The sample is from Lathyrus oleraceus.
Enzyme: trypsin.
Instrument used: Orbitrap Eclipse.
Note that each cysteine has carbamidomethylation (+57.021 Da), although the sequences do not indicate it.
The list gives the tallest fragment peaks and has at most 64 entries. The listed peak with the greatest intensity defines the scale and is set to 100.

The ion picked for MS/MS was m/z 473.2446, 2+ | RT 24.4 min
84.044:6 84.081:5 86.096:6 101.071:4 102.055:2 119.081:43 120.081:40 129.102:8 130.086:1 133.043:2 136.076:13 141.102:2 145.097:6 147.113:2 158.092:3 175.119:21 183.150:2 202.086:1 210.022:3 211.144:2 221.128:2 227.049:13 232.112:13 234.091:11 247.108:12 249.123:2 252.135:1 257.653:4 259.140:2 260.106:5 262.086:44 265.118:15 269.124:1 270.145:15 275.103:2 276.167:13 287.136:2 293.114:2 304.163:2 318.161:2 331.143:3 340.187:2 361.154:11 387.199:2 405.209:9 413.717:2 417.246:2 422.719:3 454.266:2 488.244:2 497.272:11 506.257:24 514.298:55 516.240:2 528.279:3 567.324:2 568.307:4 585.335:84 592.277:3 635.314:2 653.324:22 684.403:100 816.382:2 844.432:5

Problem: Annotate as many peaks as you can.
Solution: 684.403 = y(6), 585.335 = y(5), 514.298 = y(4), 262.086 = b(2), 175.119 = y(1), 232.112 = CV-CO internal, 361.154 = b(3), 497.272 = y(4)-NH3, 234.091 = a(2), 84.044 = immonium E-H2O, 86.096 = immonium L/I, 844.432 = y(7), 260.106 = CV internal, 257.653 = y(4)²⁺, 568.307 = y(5)-NH3, 422.719 = y(7)²⁺, 331.143 = CVA internal, 158.092 = y(1)-NH3, 340.187 = PLE internal, 183.150 = PL-CO internal, 133.043 = immonium C(cam), 413.717 = y(7)-H2O²⁺, 567.324 = y(5)-H2O, 417.246 = y(3), 287.136 = y(2)-NH3, 304.163 = y(2), 102.055 = immonium E, 211.144 = PL internal

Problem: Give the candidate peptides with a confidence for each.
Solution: TCVAPLER
Probability: 0.99